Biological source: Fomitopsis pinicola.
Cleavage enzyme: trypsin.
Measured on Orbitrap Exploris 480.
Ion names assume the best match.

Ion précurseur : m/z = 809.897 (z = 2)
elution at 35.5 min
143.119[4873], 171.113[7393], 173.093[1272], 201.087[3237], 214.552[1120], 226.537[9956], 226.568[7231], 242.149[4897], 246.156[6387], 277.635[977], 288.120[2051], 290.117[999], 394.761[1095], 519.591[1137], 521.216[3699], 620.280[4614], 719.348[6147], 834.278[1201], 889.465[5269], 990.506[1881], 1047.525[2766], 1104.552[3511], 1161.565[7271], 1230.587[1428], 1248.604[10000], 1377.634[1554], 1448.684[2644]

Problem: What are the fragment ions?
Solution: y_2+ +AR = 246.156 | y_4+ +C(+57.02)D = 521.216 | y_5+ +V = 620.280 | y_6+ +V = 719.348 | y_8+ +GI = 889.465 | y_9+ +T = 990.506 | y_10+ +G = 1047.525 | y_11+ +G = 1104.552 | y_12+ +G = 1161.565 | y_13+ +S = 1248.604 | y_14+ +E = 1377.634 | y_15+ +A = 1448.684 | b_2+ +AV = 171.113 | b_3+ +A = 242.149 | y_13-H2O+ = 1230.587 | a_2+ = 143.119 | internal AE-CO = 173.093 | internal AE = 201.087 | internal AES = 288.120

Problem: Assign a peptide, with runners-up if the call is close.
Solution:
#1 AVAESGGGTGIVVC(+57.02)DAR | very high